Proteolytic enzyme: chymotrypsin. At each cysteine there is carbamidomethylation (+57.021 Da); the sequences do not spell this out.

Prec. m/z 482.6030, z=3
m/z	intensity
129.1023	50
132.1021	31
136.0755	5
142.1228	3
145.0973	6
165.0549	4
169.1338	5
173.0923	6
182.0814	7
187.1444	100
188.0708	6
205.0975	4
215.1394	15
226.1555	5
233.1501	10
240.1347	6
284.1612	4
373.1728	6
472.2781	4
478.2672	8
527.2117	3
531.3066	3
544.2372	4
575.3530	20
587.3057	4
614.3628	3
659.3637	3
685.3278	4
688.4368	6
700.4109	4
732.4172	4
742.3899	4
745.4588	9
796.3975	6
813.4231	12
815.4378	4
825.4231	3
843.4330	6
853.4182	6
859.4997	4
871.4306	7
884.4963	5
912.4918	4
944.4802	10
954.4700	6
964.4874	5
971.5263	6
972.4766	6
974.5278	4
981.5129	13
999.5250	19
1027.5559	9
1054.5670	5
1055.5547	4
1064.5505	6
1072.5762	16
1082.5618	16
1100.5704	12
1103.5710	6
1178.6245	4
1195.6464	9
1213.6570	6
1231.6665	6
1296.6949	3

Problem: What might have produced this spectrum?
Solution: {"TIKEDNGIRVSTL": "99%"}

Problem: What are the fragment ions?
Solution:
132.1021 → y1+
187.1444 → a2+
215.1394 → b2+
233.1501 → y2+
373.1728 → internal-KED
472.2781 → b4+
575.3530 → y5+
587.3057 → b5+
688.4368 → y6+
745.4588 → y7+
859.4997 → y8+
974.5278 → y9+
1027.5559 → b9+
1103.5710 → y10+
1195.6464 → b11-H2O+
1213.6570 → b11+
1231.6665 → y11+
1296.6949 → b12-H2O+

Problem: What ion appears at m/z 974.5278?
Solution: m/z 974.5278, ion y9+, the last 9 residues (DNGIRVSTL), charge 1+.